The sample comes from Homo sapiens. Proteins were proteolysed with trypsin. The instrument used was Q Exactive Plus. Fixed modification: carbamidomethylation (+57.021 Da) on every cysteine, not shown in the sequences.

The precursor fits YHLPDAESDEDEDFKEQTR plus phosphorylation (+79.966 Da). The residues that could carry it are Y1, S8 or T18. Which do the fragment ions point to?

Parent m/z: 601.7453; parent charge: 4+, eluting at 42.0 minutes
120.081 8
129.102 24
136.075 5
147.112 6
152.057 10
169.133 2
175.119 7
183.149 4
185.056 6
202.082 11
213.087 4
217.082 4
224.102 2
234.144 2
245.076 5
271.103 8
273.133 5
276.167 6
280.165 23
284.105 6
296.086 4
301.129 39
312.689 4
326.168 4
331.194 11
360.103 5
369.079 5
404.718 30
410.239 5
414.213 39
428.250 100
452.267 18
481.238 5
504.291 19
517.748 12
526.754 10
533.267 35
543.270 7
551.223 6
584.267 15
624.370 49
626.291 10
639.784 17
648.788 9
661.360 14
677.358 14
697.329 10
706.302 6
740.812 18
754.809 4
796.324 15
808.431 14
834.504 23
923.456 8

The signal assigned to b2 at 301.129, b3 at 414.213 and b6 at 697.329 is compatible with S8 and not with Y1. The evidence from y6 2+ at 404.718, y4 at 533.267 and y9 2+ at 584.267 fits S8 and not T18. The modification resides on S8; written in full, YHLPDAES(+79.97)DEDEDFKEQTR.

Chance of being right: 99%
Marked peaks:
| m/z | ion |
|---|---|
| 120.081 | imm(F) |
| 136.075 | imm(Y) |
| 175.119 | y1 |
| 213.087 | int PD |
| 217.082 | int DE-CO |
| 245.076 | int DE |
| 273.133 | a2 |
| 276.167 | y2 |
| 301.129 | b2 |
| 326.168 | int LPD |
| 360.103 | int DED |
| 404.718 | y6 2+ |
| 414.213 | b3 |
| 517.748 | y8-H2O 2+ |
| 526.754 | y8 2+ |
| 533.267 | y4 |
| 584.267 | y9 2+ |
| 626.291 | b5 |
| 639.784 | y10-H2O 2+ |
| 648.788 | y10 2+ |
| 661.360 | y5 |
| 697.329 | b6 |
| 706.302 | y11 2+ |
| 740.812 | y12-H3PO4 2+ |
| 808.431 | y6 |
| 923.456 | y7 |